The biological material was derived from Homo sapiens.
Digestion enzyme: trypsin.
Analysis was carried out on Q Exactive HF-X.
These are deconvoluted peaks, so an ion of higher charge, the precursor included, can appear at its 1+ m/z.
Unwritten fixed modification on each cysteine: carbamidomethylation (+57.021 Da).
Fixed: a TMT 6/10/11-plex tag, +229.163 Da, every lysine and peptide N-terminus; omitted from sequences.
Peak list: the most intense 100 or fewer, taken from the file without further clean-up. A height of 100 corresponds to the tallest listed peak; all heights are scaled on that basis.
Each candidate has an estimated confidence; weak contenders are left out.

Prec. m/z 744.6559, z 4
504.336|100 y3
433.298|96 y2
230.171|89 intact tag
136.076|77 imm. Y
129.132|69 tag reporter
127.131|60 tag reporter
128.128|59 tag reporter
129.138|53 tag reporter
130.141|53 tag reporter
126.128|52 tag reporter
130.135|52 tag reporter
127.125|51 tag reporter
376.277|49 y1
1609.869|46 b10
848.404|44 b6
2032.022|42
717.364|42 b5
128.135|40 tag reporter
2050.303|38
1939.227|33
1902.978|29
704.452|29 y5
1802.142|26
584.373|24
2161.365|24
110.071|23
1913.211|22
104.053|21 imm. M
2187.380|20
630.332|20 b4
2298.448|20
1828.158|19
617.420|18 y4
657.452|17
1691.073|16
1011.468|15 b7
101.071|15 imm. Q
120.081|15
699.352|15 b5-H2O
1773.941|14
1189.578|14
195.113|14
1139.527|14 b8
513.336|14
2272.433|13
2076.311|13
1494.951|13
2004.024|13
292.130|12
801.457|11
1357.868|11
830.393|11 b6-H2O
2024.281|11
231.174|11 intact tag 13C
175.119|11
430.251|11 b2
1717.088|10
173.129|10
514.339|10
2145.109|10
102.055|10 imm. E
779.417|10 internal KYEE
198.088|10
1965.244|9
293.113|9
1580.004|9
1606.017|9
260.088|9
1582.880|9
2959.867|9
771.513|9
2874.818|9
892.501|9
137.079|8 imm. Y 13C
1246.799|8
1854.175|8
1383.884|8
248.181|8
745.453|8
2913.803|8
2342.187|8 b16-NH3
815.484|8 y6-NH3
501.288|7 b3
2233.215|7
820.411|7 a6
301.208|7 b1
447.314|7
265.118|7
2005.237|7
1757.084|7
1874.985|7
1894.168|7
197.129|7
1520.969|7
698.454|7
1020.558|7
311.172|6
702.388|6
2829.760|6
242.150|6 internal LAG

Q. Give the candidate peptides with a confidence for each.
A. AEAESMYQIKYEELQSLAGK - 0.99